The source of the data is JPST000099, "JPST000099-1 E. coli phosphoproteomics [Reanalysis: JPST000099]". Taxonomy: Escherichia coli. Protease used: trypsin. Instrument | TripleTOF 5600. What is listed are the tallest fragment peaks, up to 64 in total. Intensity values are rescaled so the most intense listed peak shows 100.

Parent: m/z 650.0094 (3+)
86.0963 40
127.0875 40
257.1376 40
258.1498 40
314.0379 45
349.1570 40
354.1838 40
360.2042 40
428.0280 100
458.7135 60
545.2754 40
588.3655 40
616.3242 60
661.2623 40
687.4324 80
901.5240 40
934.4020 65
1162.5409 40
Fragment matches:
687.4324,y6
934.4020,b10
901.5240,y8
86.0963,imm(L/I)
588.3655,y5
Putative IDs:
1. VLM(+15.99)AAGGC(+57.02)SAIDVVSILQK, strong
Modifications: oxidation on M3 and carbamidomethylation on C8 | Monoisotopic mass: 1947.0169 Da | Explained intensity: 30% | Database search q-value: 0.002 | Cleavage: one end was not made by the enzyme